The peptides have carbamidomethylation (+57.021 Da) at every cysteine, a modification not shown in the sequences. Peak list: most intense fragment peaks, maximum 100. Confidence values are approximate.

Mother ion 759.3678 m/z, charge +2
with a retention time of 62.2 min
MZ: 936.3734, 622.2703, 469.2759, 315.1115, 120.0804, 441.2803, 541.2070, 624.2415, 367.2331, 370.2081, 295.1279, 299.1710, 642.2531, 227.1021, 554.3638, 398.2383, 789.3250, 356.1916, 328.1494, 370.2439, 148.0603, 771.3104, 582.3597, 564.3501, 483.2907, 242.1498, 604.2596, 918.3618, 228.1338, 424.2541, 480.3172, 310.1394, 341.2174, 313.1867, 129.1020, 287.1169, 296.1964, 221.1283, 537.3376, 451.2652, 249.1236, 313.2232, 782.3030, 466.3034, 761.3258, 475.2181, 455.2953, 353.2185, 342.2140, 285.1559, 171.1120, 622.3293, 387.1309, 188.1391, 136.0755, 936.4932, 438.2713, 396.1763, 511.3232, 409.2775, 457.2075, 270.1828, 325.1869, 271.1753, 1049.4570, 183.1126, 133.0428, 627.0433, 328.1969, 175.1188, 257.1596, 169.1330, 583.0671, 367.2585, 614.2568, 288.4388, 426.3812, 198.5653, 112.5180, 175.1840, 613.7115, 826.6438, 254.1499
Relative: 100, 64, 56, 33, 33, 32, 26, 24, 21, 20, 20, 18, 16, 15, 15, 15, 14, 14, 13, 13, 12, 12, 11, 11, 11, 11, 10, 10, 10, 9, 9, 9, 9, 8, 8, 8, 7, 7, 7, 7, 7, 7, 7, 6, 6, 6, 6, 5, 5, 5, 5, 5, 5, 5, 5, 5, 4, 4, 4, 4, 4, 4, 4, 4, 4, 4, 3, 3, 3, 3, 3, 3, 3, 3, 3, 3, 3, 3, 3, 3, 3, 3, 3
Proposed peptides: {"GALGVAIPGCPETFE": 0.99}
Formula: C67H104N16O22S; Theoretical neutral mass: 1516.7232 Da; Backbone bonds with an ion: 10 of 14; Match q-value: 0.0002; Taxon: Glycine max
Explained peaks: immonium F (120.0804); immonium C(cam) (133.0428); y1 (148.0603); LG internal (171.1120); TF-CO internal (221.1283); PE internal (227.1021); GVA internal (228.1338); b3 (242.1498); TF internal (249.1236); LGV internal (270.1828); a4 (271.1753); y2 (295.1279); b4 (299.1710); PET-H2O internal (310.1394); PGC internal (315.1115); PET internal (328.1494); ALGV internal (341.2174); a5 (370.2439); CPE internal (387.1309); y3 (396.1763); b5 (398.2383); a6 (441.2803); b6-H2O (451.2652); b6 (469.2759); PETF internal (475.2181); PGCPE internal (541.2070); a7 (554.3638); b7-H2O (564.3501); b7 (582.3597); y5-H2O (604.2596); y5 (622.2703); PGCPET internal (642.2531); y6 (782.3030); y8-H2O (918.3618); y8 (936.3734); y9 (1049.4570)

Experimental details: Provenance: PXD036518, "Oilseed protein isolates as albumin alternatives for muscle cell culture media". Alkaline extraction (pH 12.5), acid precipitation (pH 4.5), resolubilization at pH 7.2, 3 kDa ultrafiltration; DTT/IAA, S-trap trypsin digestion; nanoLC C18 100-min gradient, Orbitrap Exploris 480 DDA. Recorded for this sample: organism: Glycine max; material: soybean protein isolate; extract: alkaline extraction, acid precipitation, soluble at pH 7.2, ultrafiltration 3 kDa. The protease here was trypsin. Note that the data were acquired on Orbitrap Exploris 480 with HCD fragmentation.